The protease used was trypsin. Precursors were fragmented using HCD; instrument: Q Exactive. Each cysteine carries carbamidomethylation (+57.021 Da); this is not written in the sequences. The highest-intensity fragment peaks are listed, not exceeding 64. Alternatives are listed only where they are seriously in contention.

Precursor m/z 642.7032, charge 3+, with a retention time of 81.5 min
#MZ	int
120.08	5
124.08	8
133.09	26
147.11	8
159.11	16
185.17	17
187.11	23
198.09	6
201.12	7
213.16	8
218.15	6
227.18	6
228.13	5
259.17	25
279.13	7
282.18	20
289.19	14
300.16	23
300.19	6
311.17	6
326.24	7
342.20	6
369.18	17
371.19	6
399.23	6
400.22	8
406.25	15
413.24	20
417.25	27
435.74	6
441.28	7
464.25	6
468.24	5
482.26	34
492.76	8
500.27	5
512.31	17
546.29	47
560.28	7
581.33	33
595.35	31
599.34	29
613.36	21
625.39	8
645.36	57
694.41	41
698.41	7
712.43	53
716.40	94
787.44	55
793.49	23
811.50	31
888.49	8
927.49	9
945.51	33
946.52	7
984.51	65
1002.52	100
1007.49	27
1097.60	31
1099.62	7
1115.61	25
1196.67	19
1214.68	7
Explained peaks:
147.11: y1+
218.15: y2+
289.19: y3+
417.25: y4+
546.29: y5+
645.36: y6+
716.40: y7+
787.44: y8+
888.49: y9+
945.51: y10+
1002.52: y11+
1115.61: y12+
1214.68: y13+
187.11: b2+
300.19: b3+
599.34: b6+
712.43: b7+
811.50: b8+
201.12: y2-NH3+
400.22: y4-NH3+
435.74: y9-H2O++
927.49: y10-H2O+
464.25: y10-H2O++
984.51: y11-H2O+
492.76: y11-H2O++
1097.60: y12-H2O+
1196.67: y13-H2O+
282.18: b3-H2O+
468.24: b5-H2O+
581.33: b6-H2O+
694.41: b7-H2O+
793.49: b8-H2O+
159.11: a2+
185.17: internal-IV-CO
213.16: internal-IV
227.18: internal-LI
228.13: internal-LGG
300.16: internal-LAD
326.24: internal-LIV
342.20: internal-DLI
413.24: internal-LADL
441.28: internal-DLIV
Peptide call: VSLADLIVLGGTAAVEQAAK
Posterior probability: 99%
Formula: C85H148N22O28; Matched intensity: 77%; Bonds covered: 16 of 19; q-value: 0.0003